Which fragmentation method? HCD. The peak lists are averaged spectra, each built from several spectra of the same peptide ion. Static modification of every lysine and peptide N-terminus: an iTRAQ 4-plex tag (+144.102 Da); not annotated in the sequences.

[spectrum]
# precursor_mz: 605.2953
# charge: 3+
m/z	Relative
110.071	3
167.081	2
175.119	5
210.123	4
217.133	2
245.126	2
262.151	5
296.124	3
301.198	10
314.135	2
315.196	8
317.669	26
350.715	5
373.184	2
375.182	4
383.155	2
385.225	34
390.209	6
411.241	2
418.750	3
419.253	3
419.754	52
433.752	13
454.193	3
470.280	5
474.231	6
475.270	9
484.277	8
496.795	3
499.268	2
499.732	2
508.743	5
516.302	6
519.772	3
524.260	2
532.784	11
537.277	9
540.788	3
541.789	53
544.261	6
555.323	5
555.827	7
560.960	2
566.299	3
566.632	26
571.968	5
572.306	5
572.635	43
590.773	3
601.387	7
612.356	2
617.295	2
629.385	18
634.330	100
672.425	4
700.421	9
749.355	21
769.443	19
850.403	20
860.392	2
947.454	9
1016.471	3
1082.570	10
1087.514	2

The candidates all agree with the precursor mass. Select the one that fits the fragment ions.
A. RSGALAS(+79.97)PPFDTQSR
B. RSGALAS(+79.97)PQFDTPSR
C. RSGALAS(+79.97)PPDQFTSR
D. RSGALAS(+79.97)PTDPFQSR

The answer is RSGALAS(+79.97)PTDPFQSR, option D. b and y ions matched: 11 for A, 10 for B, 10 for C and 17 for D.

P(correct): 99%
Fragment ions: y1 175.119, y2 262.151, y3 390.209, y4 537.277, y5 634.330, y5(2+) 317.669, y6 749.355, y6(2+) 375.182, y7 850.403, y8 947.454, y8(2+) 474.231, b4 516.302, b5 629.385, b5(2+) 315.196, b6 700.421, b6(2+) 350.715, b10(2+) 590.773, y2-NH3 245.126, y3-NH3 373.184, y9-H3PO4 1016.471, y9-H3PO4(2+) 508.743, y10-H3PO4 1087.514, y10-H3PO4(2+) 544.261, b5-NH3 612.356, b7-H3PO4 769.443, b7-H3PO4(2+) 385.225, b8-H3PO4(2+) 433.752, b9-H3PO4(2+) 484.277, b9-H2O(2+) 524.260, b10-H3PO4 1082.570, b10-H3PO4(2+) 541.789, a5 601.387, a6 672.425, precursor-H3PO4(3+) 572.635, int PTD-H2O 296.124, int PTD 314.135